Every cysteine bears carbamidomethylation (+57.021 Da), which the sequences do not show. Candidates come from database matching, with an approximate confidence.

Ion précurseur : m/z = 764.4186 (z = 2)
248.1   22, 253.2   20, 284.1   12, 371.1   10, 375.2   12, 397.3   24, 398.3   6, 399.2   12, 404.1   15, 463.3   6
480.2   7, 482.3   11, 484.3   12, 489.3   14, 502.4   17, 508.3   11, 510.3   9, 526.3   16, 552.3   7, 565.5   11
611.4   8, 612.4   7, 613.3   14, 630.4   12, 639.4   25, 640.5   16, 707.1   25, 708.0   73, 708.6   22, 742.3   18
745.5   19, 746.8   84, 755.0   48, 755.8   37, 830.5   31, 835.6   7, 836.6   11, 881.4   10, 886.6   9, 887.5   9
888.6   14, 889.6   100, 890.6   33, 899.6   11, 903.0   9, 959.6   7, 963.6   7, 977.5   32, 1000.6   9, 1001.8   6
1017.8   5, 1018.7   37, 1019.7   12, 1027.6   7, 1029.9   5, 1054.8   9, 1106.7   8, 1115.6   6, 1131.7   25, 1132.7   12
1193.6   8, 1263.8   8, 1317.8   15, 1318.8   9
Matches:
* LPGELEPVQATQNK(+4) (prob. 99%)
Modified residues: a SILAC label on K14
Molecular formula: C66H106[2H]4N18O23
Calculated mass: 1526.8242 Da
Error: -1.0 ppm
Matched intensity: 46%
Bonds covered: 8 of 13
From protein: Eukaryotic translation initiation factor 3 subunit G (EIF3G, O75821)
Protein's organism: Homo sapiens
Order not shown by the fragments: G3-E4, P7-V8, A10-Q12, N13-K14
Fragment assignments:
m/z 565.5: y5
m/z 889.6: y8
m/z 1018.7: y9
m/z 1131.7: y10
m/z 1317.8: y12
m/z 708.0: y13^2
m/z 397.3: b4
m/z 510.3: b5
m/z 639.4: b6
m/z 835.6: b8
m/z 963.6: b9
m/z 1263.8: b12
m/z 248.1: y2-NH3
m/z 1000.6: y9-H2O
m/z 482.3: a5
m/z 611.4: a6
m/z 755.0: p-H2O^2
m/z 398.3: b4 isotope
m/z 890.6: y8 isotope
m/z 1001.8: y9-H2O isotope
m/z 1019.7: y9 isotope
m/z 1132.7: y10 isotope
m/z 1318.8: y12 isotope

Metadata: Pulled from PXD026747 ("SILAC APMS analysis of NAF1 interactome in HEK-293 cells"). Organism: Homo sapiens. The sample: strain: Flp-In T-REx 293; material: cells; time: 3 h induction. The peptides result from digestion with trypsin. Tandem mass spectra were obtained on LTQ Orbitrap Elite. Fragment tolerance: 0.5 m/z.